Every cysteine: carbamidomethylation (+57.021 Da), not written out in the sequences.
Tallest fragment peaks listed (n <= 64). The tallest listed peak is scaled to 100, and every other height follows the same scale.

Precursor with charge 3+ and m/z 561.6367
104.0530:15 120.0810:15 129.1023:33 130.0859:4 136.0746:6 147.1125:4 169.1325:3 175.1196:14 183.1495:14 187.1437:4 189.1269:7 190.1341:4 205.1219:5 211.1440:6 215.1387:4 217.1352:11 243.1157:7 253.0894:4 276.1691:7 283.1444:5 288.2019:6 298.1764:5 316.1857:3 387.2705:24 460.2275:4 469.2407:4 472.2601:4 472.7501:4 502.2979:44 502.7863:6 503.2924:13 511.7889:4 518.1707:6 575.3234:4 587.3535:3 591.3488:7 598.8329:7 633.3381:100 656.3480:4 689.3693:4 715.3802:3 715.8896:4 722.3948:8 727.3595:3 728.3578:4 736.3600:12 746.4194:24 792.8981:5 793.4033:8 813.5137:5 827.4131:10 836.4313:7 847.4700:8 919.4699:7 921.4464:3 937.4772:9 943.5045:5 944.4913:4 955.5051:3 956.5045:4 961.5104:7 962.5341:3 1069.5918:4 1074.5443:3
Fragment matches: 633.3381 = y5; 502.2979 = y4; 746.4194 = y6; 387.2705 = y3; 104.0530 = immonium M; 120.0810 = immonium F; 175.1196 = y1; 937.4772 = b8; 847.4700 = y7; 722.3948 = b6; 961.5104 = y8; 276.1691 = b2; 919.4699 = b8-H2O; 836.4313 = b7; 591.3488 = b5; 288.2019 = y2; 298.1764 = TTL-H2O internal; 943.5045 = y8-H2O; 187.1437 = TL-CO internal; 472.2601 = y8-H2O++; 215.1387 = TL internal; 472.7501 = y8-NH3++; 944.4913 = y8-NH3; 469.2407 = b8++; 1074.5443 = y9-H2O; 316.1857 = TTL internal
Suggested sequence: FKTTLMNTLMDVLR
Probability: 0.99
PTMs: none | Mass error: -0.7 ppm | Matched intensity: 59% | Measured neutral mass: 1681.888 Da

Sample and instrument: The sample: run type: standard. Fragmentation: HCD. The peptides are synthetic standards.